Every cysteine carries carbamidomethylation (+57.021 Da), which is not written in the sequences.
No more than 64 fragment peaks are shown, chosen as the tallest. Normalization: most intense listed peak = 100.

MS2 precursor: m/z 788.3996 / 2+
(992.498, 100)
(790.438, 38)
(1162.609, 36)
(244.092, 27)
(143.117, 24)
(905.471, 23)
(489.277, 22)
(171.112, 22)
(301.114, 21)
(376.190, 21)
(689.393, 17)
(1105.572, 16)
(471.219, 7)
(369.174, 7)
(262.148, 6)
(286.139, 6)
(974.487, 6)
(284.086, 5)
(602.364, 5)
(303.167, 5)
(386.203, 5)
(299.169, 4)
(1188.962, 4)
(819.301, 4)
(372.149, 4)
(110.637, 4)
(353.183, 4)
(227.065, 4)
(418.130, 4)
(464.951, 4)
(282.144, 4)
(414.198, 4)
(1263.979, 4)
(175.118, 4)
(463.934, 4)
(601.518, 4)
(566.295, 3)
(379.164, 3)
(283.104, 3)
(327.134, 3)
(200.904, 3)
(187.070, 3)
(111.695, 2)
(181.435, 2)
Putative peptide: AVDQGISN[+0.9840]TSLLNSR
Confidence: very strong
Close rivals: n/a
Theoretical neutral mass: 1574.7900 Da
Precursor neutral mass: 1574.785 Da
Labelled peaks:
- y9+, 992.498
- y7+, 790.438
- y11+, 1162.609
- DQ internal, 244.092
- a2+, 143.117
- y8+, 905.471
- y4+, 489.277
- b2+, 171.112
- DQG internal, 301.114
- y3+, 376.190
- y6+, 689.393
- y10+, 1105.572
- b5+, 471.219
- y2+, 262.148
- b3+, 286.139
- y9-H2O+, 974.487
- y5+, 602.364
- a4+, 386.203
- QGI internal, 299.169
- b4+, 414.198
- y1+, 175.118
- b6-H2O+, 566.295

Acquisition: Taxon: Homo sapiens. enzyme=trypsin. Which fragmentation method? HCD.